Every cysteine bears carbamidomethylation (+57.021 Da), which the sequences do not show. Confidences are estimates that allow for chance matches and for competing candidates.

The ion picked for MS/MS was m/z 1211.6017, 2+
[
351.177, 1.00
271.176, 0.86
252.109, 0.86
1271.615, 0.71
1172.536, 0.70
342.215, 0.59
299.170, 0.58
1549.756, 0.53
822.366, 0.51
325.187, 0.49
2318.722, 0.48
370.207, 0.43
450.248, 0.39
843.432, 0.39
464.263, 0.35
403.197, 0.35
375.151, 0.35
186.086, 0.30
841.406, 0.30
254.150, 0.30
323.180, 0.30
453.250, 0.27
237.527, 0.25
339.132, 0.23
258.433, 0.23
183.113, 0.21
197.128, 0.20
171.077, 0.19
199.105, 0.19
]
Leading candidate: AGGLASTDVTPEGFLYDVGGHVIF
Confidence: 0.60
Peak labels: {"b3": 186.086, "a4": 271.176, "b4": 299.170, "b5": 370.207, "y8": 843.432, "y14": 1549.756}

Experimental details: Organism(s): Madurella mycetomatis. Enzymatic digestion was performed using trypsin. Recorded with HCD fragmentation (instrument: Q Exactive).